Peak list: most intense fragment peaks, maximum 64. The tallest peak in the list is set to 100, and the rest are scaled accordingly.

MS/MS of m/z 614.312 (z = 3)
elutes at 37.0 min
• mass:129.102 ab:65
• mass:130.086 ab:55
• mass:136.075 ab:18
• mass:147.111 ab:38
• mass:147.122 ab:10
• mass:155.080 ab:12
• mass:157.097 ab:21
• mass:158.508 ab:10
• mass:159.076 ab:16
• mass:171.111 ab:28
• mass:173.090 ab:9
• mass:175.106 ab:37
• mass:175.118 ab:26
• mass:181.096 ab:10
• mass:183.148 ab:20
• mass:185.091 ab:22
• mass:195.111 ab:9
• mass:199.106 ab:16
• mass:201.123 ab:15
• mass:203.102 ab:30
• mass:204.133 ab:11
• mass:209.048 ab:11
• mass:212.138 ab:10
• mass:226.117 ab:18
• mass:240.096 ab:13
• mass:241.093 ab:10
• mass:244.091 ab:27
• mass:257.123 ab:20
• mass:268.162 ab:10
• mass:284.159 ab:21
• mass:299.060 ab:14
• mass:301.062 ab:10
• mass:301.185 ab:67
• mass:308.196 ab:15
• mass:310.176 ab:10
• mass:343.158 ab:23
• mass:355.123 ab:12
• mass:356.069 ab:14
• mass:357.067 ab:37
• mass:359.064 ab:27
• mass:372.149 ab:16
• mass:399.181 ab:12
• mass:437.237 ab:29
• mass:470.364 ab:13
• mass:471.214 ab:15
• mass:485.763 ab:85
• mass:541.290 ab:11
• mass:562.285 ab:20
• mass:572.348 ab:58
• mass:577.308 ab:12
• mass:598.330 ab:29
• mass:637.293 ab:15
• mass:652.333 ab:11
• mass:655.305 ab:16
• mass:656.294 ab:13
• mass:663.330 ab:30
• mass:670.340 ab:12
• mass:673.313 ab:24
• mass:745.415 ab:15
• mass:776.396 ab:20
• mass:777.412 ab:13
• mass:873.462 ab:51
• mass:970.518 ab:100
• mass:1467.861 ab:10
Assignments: y(1) +K at 147.111, y(2) +G at 204.133, y(3) +P at 301.185, y(7) at 663.330, y(9) +PL at 873.462, y(9)++ at 437.237, y(10) +P at 970.518, y(10)++ at 485.763, b(2) +TT at 203.102, b(6) at 673.313, y(1)-H2O at 129.102, y(1)-NH3 at 130.086, b(2)-H2O at 185.091, b(3)-H2O at 284.159, b(4)-H2O at 399.181, b(6)-H2O at 655.305, b(6)-NH3 at 656.294, a(2) at 175.106, internal PG at 155.080, internal PT-CO at 171.111, internal PT-H2O at 181.096, internal PP at 195.111, internal PT at 199.106, internal TV at 201.123, internal QP at 226.117, internal DQ at 244.091, internal QQ at 257.123, internal PPL at 308.196, internal VDQ at 343.158, internal DQQ at 372.149, internal VDQQ at 471.214
Proposed peptide: TTVDQQPTPPLSSTSPGK (90%)
Chemical formula: C78H129N21O30
Bond coverage: 8 of 17
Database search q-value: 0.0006
From protein: histidine kinase (NITMOv2_1387, A0A0K2GAB1)
Protein positions: 710-727
Protein's organism: Nitrospira moscoviensis
Stretches of unproven order: V3-Q6, P7-T8, P10-L11, S12-S15

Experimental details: This sample is of Nitrospira moscoviensis origin. Sample details: run type: fraction series; strain: M-1; genome: NZ_CP011801.1; material: cells; medium: NOB mineral salts medium with nitrite; setting: membrane bioreactor, steady state; extract: soluble protein fraction, high pH reversed-phase fractionated; fraction: high pH fraction 3. Protein digestion was performed with trypsin. Analysis was carried out on Q Exactive.